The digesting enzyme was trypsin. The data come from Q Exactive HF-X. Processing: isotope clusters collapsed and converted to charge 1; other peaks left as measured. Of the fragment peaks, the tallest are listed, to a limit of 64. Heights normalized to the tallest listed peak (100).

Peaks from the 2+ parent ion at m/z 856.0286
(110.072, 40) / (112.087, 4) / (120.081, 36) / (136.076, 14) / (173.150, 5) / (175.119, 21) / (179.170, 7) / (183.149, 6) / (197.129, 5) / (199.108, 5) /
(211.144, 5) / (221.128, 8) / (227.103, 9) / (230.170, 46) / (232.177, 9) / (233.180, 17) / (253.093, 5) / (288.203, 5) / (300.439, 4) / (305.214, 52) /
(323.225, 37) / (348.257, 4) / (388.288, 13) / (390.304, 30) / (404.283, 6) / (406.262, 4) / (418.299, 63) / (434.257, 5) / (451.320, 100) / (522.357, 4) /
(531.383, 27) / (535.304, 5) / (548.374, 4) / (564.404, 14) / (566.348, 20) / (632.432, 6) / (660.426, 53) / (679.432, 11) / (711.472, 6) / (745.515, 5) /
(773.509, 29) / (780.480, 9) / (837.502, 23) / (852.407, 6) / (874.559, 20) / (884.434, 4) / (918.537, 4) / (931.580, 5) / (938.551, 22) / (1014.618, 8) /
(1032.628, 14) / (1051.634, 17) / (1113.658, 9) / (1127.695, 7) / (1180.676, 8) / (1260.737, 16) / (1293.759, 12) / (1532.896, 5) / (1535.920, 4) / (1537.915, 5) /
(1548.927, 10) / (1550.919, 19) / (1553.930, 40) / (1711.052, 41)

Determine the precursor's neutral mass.
Take the m/z, subtract 1.00728, multiply what remains by 2, and you get 1710.043 Da.

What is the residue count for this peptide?
The peptide is 10 residues long.

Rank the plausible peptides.
[TMTpro]-LLELTGTIDK[TMTpro] (confidence 99%)

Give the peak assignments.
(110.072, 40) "?" / (112.087, 4) "?" / (120.081, 36) "?" / (136.076, 14) "?" / (173.150, 5) "?" / (175.119, 21) "?" / (179.170, 7) "?" / (183.149, 6) "?" / (197.129, 5) "?" / (199.108, 5) "?" /
(211.144, 5) "?" / (221.128, 8) "?" / (227.103, 9) "?" / (230.170, 46) "?" / (232.177, 9) "?" / (233.180, 17) "?" / (253.093, 5) "?" / (288.203, 5) "?" / (300.439, 4) "?" / (305.214, 52) "tag ion" /
(323.225, 37) "?" / (348.257, 4) "?" / (388.288, 13) "?" / (390.304, 30) "a1" / (404.283, 6) "?" / (406.262, 4) "?" / (418.299, 63) "b1" / (434.257, 5) "?" / (451.320, 100) "y1" / (522.357, 4) "?" /
(531.383, 27) "b2" / (535.304, 5) "?" / (548.374, 4) "?" / (564.404, 14) "?" / (566.348, 20) "y2" / (632.432, 6) "a3" / (660.426, 53) "b3" / (679.432, 11) "y3" / (711.472, 6) "?" / (745.515, 5) "a4" /
(773.509, 29) "b4" / (780.480, 9) "y4" / (837.502, 23) "y5" / (852.407, 6) "?" / (874.559, 20) "b5" / (884.434, 4) "?" / (918.537, 4) "?" / (931.580, 5) "b6" / (938.551, 22) "y6" / (1014.618, 8) "b7-18" /
(1032.628, 14) "b7" / (1051.634, 17) "y7" / (1113.658, 9) "?" / (1127.695, 7) "b8-18" / (1180.676, 8) "y8" / (1260.737, 16) "b9" / (1293.759, 12) "y9" / (1532.896, 5) "?" / (1535.920, 4) "?" / (1537.915, 5) "?" /
(1548.927, 10) "?" / (1550.919, 19) "?" / (1553.930, 40) "?" / (1711.052, 41) "prec"

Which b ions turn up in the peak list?
b1, b2, b3, b4, b5, b6, b7 and b9.

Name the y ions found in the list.
y1, y2, y3, y4, y5, y6, y7, y8 and y9.

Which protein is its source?
Translation factor GUF1, mitochondrial (GUF1, Q8N442), residues 88 to 97.